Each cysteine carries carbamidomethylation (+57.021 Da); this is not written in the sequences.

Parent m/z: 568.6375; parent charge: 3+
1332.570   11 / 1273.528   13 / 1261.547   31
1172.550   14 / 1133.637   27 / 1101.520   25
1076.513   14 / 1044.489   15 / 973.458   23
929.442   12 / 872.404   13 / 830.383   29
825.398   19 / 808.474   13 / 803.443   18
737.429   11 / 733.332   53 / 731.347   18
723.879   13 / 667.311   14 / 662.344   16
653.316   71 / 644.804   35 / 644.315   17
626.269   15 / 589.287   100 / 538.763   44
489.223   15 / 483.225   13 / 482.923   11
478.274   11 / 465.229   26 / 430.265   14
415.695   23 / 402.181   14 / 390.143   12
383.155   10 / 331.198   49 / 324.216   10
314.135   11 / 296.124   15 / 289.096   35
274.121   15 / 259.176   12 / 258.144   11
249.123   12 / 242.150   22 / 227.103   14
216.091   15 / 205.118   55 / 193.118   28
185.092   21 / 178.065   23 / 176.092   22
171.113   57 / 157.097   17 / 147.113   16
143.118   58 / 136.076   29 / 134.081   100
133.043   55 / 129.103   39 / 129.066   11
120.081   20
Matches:
1. VASPSEPEVAAVHVPSK [very strong, 99%]
Chemical formula: C75H122N20O25
Matched intensity: 21%
Bond coverage: 8 of 16
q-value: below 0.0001
Source protein: K Homology domain-containing protein (Esi_0037_0044, D8LLL1)
Observed mass: 1702.891 Da
Residues whose order the peaks leave open: V1-A2, P4-E6, P7-V9, A11-H13, P15-S16
Assigned peaks:
147.113 → y1 +K
331.198 → y3 +PS
430.265 → y4 +V
737.429 → y7 +AVH
808.474 → y8 +A
1133.637 → y11 +PEV
723.879 → y14^2+ +PSE
482.923 → y14^3+
171.113 → b2 +VA
258.144 → b3 +S
129.103 → y1-H2O
157.097 → y3-H2O^2+
143.118 → a2

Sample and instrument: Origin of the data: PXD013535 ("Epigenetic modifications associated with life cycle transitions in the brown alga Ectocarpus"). Source species: Ectocarpus siliculosus. Sample conditions: strain: Ec32; material: histones from isolated nuclei; extract: acid-extracted histones, SDS-PAGE gel band, protease digest. Digested with trypsin. Acquisition details: instrument Q Exactive HF-X, fragmentation HCD.